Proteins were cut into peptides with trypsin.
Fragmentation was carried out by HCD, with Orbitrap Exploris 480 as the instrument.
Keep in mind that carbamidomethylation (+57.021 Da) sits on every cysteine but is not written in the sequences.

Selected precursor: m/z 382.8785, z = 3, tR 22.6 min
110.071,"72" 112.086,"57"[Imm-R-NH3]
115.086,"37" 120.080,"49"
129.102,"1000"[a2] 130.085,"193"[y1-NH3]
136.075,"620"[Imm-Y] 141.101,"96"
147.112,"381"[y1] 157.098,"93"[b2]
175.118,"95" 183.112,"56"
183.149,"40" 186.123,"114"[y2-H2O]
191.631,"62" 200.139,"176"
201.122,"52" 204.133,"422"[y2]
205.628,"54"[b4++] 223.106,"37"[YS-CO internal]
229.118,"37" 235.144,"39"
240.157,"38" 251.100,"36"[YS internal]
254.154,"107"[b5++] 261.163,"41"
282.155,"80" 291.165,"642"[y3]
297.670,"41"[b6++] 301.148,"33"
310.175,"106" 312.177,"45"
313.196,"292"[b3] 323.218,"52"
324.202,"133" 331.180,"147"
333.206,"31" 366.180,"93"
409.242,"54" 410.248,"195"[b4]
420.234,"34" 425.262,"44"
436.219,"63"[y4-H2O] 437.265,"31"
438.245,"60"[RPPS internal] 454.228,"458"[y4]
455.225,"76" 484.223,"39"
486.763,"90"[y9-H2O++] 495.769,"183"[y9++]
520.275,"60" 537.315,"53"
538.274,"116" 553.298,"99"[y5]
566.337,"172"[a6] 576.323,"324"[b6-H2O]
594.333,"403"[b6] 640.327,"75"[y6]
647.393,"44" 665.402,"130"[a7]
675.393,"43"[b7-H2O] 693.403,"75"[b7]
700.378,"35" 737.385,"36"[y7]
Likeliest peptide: GVRPPSVYSGK (almost certain)
Precursor mass error: -4.9 ppm | Matched intensity: 75% | Observed mass: 1145.614 Da